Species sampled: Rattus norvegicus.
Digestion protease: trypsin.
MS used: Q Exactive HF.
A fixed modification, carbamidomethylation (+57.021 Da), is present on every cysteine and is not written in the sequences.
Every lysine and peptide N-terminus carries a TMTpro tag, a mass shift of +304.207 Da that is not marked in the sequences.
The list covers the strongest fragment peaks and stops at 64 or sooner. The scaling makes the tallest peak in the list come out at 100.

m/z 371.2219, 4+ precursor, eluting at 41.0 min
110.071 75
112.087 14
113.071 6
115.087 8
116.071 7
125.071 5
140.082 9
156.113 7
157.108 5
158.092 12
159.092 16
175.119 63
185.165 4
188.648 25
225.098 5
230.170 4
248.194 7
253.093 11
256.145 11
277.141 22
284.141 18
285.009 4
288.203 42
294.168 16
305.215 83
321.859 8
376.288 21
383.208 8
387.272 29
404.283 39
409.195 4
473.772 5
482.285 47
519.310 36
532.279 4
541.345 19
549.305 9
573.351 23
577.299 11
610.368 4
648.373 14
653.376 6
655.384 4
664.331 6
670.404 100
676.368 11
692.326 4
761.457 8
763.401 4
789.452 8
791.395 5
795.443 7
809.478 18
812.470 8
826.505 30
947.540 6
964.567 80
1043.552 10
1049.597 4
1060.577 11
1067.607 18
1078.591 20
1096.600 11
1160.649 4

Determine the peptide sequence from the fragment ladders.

With m/z 371.2219 and charge 4+, the precursor has a neutral mass of 1480.858 Da.

We read the y series from the C-terminus, starting from water plus a proton (19.018):
y1 175.119: +156.101 = R
y2 288.203: +113.084 = L/I
y3 387.272: +99.069 = V
y4 573.351: +186.079 = W
y5 670.404: +97.053 = P
y6 826.505: +156.101 = R
y8 1078.591: +252.086 = perhaps D + H (order unknown)
Remainder from the last y ion to MH+: 403.27 = V with the terminal +304.21

b ions, from the N-terminus, starting at a proton (1.007):
b1 404.283: +403.276 = V with the terminal +304.21
b2 519.310: +115.027 = D
b4 812.470: +293.160 = perhaps H + R (order unknown)

Between the cleavages of b 519.310 and y 826.505, by the precursor mass: 137.06 = H

VDHRPWVLR matches; calculated mass 1480.859 Da. The steps do not tell L from I, so the letters chosen there are not shown by the ladders.

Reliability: confident
Ions assigned: 110.071 (imm H), 112.087 (imm R-NH3), 157.108 (y1-H2O+), 158.092 (y1-NH3+), 159.092 (imm W), 175.119 (y1+), 225.098 (int. DH-CO), 253.093 (int. DH), 256.145 (int. PW-CO), 284.141 (int. PW), 288.203 (y2+), 294.168 (int. HR), 305.215 (intact tag), 321.859 (y7+++), 376.288 (a1+), 383.208 (int. PWV), 387.272 (y3+), 404.283 (b1+), 409.195 (int. DHR), 473.772 (y7-NH3++), 482.285 (y7++), 519.310 (b2+), 573.351 (y4+), 577.299 (int. HRPW), 653.376 (y5-NH3+), 670.404 (y5+), 795.443 (b4-NH3+), 809.478 (y6-NH3+), 812.470 (b4+), 826.505 (y6+), 1060.577 (y8-H2O+), 1078.591 (y8+)